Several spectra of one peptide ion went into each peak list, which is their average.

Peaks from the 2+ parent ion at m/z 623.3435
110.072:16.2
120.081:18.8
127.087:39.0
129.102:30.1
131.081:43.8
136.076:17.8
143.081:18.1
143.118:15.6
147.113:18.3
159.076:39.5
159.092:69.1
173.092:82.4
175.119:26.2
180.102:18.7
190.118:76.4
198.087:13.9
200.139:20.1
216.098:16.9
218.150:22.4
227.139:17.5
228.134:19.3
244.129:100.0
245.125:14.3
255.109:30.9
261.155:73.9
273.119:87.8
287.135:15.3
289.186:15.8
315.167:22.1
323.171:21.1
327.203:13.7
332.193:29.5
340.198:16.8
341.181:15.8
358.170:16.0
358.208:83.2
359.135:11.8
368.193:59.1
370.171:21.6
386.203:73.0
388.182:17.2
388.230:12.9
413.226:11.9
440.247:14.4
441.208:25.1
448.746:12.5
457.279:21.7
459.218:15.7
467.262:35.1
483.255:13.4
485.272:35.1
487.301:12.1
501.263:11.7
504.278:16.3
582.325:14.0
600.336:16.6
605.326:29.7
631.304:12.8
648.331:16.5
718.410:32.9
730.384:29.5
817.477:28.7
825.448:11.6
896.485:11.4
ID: SAGGIVLTGSAAAK[Carbamyl]
Confidence in the match: 99%
Modifications: carbamylation on K14
Calculated monoisotopic mass: 1244.6725 Da
Explained intensity: 58%
Backbone bonds with an ion: 9 of 13
Species: Escherichia coli
Marked peaks:
110.072:16.2 ?
120.081:18.8 ?
127.087:39.0 ?
129.102:30.1 ?
131.081:43.8 a2+
136.076:17.8 ?
143.081:18.1 int(AA)
143.118:15.6 ?
147.113:18.3 ?
159.076:39.5 b2+
159.092:69.1 ?
173.092:82.4 y1-NH3+
175.119:26.2 ?
180.102:18.7 ?
190.118:76.4 y1+
198.087:13.9 b3-H2O+
200.139:20.1 ?
216.098:16.9 b3+
218.150:22.4 ?
227.139:17.5 ?
228.134:19.3 int(GGI)
244.129:100.0 y2-NH3+
245.125:14.3 a4+
255.109:30.9 b4-H2O+
261.155:73.9 y2+
273.119:87.8 b4+
287.135:15.3 int(GSAA)
289.186:15.8 ?
315.167:22.1 y3-NH3+
323.171:21.1 ?
327.203:13.7 int(GGIV)
332.193:29.5 y3+
340.198:16.8 ?
341.181:15.8 ?
358.170:16.0 ?
358.208:83.2 a5+
359.135:11.8 ?
368.193:59.1 b5-H2O+
370.171:21.6 ?
386.203:73.0 b5+
388.182:17.2 ?
388.230:12.9 ?
413.226:11.9 ?
440.247:14.4 ?
441.208:25.1 ?
448.746:12.5 ?
457.279:21.7 a6+
459.218:15.7 ?
467.262:35.1 b6-H2O+
483.255:13.4 ?
485.272:35.1 b6+
487.301:12.1 ?
501.263:11.7 ?
504.278:16.3 ?
582.325:14.0 ?
600.336:16.6 ?
605.326:29.7 ?
631.304:12.8 y7-NH3+
648.331:16.5 y7+
718.410:32.9 ?
730.384:29.5 ?
817.477:28.7 ?
825.448:11.6 b10-H2O+
896.485:11.4 b11-H2O+

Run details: The sample was taken from Escherichia coli. The peptide ions were fragmented by HCD.